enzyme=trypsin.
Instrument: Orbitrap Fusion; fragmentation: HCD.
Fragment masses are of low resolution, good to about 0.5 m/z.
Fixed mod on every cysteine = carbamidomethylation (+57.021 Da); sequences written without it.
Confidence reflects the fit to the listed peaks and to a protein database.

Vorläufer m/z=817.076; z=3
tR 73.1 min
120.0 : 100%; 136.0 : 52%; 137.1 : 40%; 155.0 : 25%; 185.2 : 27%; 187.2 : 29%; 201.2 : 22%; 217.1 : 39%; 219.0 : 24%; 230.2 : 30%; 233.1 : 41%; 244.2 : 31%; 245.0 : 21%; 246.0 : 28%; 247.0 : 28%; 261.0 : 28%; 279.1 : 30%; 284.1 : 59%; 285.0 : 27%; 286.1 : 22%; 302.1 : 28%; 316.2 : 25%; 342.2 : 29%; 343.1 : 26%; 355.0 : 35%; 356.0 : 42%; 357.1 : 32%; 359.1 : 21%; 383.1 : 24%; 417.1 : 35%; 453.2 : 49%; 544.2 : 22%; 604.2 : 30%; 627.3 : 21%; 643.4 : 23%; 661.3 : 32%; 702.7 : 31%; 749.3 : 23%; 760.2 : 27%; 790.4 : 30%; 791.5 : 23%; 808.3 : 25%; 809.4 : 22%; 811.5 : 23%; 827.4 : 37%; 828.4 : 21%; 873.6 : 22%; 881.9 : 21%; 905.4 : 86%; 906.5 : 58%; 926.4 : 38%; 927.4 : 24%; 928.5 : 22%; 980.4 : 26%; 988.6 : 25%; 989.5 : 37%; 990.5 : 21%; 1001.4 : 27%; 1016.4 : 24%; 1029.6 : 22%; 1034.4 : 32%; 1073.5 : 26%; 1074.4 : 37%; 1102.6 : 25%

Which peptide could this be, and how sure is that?
K[Label:13C(6)15N(2)]FPYPWVFLNDEPFTEEFK[Label:13C(6)15N(2)]
Confidence: 99%

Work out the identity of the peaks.
imm(F) 120.0
imm(Y) 136.0
y1 155.0
b2 284.1
y2 302.1
y7^2+ 453.2
b4 544.2
y5 661.3
y6-18 790.4
y6 808.3
b6 827.4
b6 M+1 828.4
y7 905.4
y7 M+1 906.5
b7 926.4
b7 M+1 927.4
y8 1034.4
b8 1073.5
b17^2+ 1074.4

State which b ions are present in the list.
b2, b4, b6, b7, b8 and b17.

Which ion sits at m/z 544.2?
The peak at m/z 544.2 is b4: the first 4 residues (KFPY), charge 1+.

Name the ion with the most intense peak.
The peak at m/z 120.0 is the ion imm(F), which here means the immonium ion of phenylalanine.